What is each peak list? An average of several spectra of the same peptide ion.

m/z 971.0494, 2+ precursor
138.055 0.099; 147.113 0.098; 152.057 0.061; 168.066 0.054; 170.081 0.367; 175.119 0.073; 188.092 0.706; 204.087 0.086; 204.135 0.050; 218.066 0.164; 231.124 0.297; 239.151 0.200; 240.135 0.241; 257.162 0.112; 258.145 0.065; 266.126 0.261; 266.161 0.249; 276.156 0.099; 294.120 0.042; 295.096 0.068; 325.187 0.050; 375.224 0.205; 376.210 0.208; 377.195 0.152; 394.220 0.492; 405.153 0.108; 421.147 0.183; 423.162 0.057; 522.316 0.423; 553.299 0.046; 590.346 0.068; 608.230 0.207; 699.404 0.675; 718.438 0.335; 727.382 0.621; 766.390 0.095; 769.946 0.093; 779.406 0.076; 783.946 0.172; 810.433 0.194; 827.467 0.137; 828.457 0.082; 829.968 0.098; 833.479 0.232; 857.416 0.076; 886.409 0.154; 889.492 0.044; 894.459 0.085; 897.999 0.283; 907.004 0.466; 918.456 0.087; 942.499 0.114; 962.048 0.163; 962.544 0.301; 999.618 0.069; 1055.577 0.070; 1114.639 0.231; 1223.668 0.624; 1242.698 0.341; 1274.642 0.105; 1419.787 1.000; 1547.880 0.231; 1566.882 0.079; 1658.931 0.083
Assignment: KHQKPVPALN[+0.9840]QPGGIVEK - confident
PTMs: deamidation on N10
Chemical formula: C87H145N25O25
Calculated monoisotopic mass: 1940.0843 Da
Backbone bonds with an ion: 12 of 17
Source protein: Large ribosomal subunit protein uL24 (rplX, P60624)
Residues: 44-61
Order taken from the database: P5-V6, P7-A8, P12-I15
Peak annotations: 147.113 is y1; 257.162 is int. QK; 258.145 is y2-18; 266.126 is int. HQ; 266.161 is b2; 276.156 is y2; 325.187 is int. PGGI; 375.224 is y3; 376.210 is b3-18; 377.195 is b3-17; 394.220 is b3; 522.316 is b4; 553.299 is int. PGGIVE; 699.404 is y7; 718.438 is b6; 783.946 is b15(2+); 810.433 is y8-17; 827.467 is y8; 828.457 is y8 iso1; 829.968 is y16-17(2+); 833.479 is b16(2+); 889.492 is b17-17(2+); 897.999 is b17(2+); 907.004 is y17(2+); 942.499 is y9; 962.048 is parent-18(2+); 962.544 is parent-17(2+); 999.618 is b9; 1055.577 is y10; 1114.639 is b10; 1223.668 is y12; 1242.698 is b11; 1419.787 is y14; 1547.880 is y15; 1566.882 is b15

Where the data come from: Organism of origin: Escherichia coli. Peptide fragmentation: HCD.